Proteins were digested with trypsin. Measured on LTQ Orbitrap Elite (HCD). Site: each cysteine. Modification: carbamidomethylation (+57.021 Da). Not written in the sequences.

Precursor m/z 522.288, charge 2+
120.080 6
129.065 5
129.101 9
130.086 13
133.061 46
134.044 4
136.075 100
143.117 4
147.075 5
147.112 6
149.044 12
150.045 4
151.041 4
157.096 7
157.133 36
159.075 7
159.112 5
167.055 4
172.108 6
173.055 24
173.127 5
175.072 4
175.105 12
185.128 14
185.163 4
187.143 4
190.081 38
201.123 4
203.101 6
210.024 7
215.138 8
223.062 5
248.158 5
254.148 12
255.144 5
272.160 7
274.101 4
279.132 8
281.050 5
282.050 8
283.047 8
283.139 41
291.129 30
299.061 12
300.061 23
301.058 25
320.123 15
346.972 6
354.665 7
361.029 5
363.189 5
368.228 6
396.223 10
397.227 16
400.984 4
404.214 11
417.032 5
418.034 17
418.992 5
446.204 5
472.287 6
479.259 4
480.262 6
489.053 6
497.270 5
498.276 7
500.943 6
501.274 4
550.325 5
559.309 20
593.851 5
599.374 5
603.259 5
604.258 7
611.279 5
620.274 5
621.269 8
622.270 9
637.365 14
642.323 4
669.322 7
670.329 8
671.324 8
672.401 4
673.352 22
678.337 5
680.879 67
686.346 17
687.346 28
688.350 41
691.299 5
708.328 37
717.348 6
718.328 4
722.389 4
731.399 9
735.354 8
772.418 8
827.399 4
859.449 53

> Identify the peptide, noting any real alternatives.
AISVNPVDTK, 0.99

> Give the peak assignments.
129.101 → y1-H2O
130.086 → y1-NH3
147.112 → y1
157.133 → a2
185.128 → b2
248.158 → y2
254.148 → b3-H2O
272.160 → b3
363.189 → y3
559.309 → y5
673.352 → y6
772.418 → y7
859.449 → y8

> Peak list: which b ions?
b2 and b3.

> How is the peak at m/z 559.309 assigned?
The peak at m/z 559.309 is y5: the last 5 residues (PVDTK), charge 1+.

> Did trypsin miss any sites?
No missed sites.